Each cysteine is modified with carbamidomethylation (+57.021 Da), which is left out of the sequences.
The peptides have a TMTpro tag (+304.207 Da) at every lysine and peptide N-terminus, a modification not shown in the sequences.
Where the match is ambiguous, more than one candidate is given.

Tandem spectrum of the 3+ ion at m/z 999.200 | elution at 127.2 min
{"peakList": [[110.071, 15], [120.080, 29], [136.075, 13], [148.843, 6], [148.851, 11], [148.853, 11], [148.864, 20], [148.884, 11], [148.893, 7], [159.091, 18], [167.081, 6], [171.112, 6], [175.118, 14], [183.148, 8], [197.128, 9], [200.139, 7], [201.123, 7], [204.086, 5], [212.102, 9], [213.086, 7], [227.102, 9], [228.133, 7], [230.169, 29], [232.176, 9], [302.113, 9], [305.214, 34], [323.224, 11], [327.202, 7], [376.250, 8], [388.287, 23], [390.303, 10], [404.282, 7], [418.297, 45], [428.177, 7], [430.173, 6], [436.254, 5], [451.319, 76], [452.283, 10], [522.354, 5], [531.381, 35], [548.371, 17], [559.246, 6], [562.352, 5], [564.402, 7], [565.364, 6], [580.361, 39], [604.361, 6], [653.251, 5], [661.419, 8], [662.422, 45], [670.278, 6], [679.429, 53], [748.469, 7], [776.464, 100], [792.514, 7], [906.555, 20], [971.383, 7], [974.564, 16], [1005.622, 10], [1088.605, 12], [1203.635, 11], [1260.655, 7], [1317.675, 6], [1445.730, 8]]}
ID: LLMNPTNDGGQWDMLVNIVEK
Certainty: 0.99
Formula: C120[13C]14H217N29[15N]4O39S2
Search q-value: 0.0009
From protein: Bleomycin hydrolase (Blmh, Q8R016)
Protein positions: 136-156
Species: Mus musculus
Peak annotations:
Imm-W	159.091
internal NI-CO	200.139
internal NP	212.102
internal NI	228.133
internal WD	302.113
whole tag	305.214
internal LVN	327.202
a1+	390.303
b1+	418.297
internal PTND	428.177
internal QWD	430.173
y1+	451.319
b2+	531.381
y2-H2O+	562.352
y2+	580.361
y3-H2O+	661.419
b3+	662.422
y3+	679.429
a4+	748.469
b4+	776.464
y4+	792.514
y5+	906.555
b6+	974.564
y6+	1005.622
b7+	1088.605
b8+	1203.635
b9+	1260.655
b10+	1317.675
b11+	1445.730

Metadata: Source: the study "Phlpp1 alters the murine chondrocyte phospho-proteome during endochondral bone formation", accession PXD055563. Sample source (organism): Mus musculus. Recorded for this sample: material: chondrocytes; extract: total protein (unenriched); fraction: 02. For digestion, trypsin was used. Instrument: Orbitrap Fusion Lumos.